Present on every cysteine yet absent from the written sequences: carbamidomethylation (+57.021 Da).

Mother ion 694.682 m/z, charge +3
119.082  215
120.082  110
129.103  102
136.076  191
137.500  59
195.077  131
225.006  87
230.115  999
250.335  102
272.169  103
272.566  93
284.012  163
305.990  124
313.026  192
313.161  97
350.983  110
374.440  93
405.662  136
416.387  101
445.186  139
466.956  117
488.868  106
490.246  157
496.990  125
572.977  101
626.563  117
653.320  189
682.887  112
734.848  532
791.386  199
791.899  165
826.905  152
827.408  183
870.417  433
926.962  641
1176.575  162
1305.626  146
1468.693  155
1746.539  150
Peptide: TQLSALYEDSNIKEMSPR
Reliability: secure, 99%
Molecular formula: C88H144N24O32S
Theoretical neutral mass: 2081.0099 Da
Explained intensity: 58%
Protein's organism: Homo sapiens
Measured neutral mass: 2081.024 Da
Fragment matches:
136.08,imm(Y)
230.12,b2
272.17,y2
490.25,y4
653.32,y11(2+)
734.85,y12(2+)
791.39,y13(2+)
826.91,y14(2+)
827.41,y14(2+) M+1
870.42,y15(2+)
926.96,y16(2+)
1176.58,y10
1305.63,y11
1468.69,y12

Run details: Origin (species): Homo sapiens. Digestion enzyme: trypsin. The technique used to fragment the peptides was HCD.